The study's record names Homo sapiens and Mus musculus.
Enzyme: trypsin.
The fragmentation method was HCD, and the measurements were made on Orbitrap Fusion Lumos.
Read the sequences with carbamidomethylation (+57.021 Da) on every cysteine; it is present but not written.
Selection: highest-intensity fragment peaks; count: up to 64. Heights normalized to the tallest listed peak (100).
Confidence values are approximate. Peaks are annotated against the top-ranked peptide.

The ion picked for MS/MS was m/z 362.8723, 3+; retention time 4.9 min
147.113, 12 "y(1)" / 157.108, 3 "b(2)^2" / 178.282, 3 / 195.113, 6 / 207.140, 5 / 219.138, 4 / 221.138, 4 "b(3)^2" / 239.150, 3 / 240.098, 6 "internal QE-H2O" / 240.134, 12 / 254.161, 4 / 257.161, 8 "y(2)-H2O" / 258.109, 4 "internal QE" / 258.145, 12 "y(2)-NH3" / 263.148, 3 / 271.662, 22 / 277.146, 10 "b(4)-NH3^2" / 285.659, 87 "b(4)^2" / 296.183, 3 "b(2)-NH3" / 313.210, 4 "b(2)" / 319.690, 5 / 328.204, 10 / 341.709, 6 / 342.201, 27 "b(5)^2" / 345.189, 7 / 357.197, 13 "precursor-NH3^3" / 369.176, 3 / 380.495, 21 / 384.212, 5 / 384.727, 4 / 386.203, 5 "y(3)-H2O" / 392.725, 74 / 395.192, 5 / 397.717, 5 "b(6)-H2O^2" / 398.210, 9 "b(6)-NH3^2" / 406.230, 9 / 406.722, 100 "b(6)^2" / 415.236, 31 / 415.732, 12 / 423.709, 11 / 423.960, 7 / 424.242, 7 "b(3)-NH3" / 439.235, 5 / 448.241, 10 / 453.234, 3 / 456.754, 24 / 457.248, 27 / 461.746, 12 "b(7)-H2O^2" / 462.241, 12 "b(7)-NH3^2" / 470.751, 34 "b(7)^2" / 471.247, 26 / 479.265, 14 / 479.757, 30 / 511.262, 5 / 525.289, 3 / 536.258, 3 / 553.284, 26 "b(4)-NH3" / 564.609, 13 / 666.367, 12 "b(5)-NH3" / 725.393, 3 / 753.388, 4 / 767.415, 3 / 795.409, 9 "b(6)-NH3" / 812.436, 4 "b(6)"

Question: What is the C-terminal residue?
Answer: Residue: lysine (K).

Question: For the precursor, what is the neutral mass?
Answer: 1085.595 Da, from (m/z − 1.00728) × 3.

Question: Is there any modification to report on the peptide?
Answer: No, none.

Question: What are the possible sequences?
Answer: RRQEIEQK
Confidence: confident, 99%

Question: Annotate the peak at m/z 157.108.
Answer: m/z 157.108: b(2)^2, the first 2 residues (RR), charge 2+.